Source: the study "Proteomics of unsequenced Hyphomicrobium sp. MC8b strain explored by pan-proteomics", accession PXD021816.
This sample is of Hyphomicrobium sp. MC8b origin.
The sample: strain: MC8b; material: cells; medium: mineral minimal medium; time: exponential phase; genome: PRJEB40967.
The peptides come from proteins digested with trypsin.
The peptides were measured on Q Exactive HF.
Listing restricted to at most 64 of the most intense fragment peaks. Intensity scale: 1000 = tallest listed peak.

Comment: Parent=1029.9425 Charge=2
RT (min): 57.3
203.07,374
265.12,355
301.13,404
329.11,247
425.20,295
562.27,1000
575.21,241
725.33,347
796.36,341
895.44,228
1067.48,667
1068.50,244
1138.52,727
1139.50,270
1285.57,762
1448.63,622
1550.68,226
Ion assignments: 425.20 -> y3, 562.27 -> y4, 725.33 -> y5, 796.36 -> y6, 895.44 -> y7, 1067.48 -> y9, 1138.52 -> y10, 1285.57 -> y11, 1448.63 -> y12, 203.07 -> b2, 329.11 -> b4-H2O, 265.12 -> internal YT, 301.13 -> internal YH
Peptide matches: {"SDGSYTYFAGDVAYHYDK": "99%"}
Explained intensity: 87%; Cleavages seen: 10 of 17; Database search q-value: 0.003; Measured neutral mass: 2057.870 Da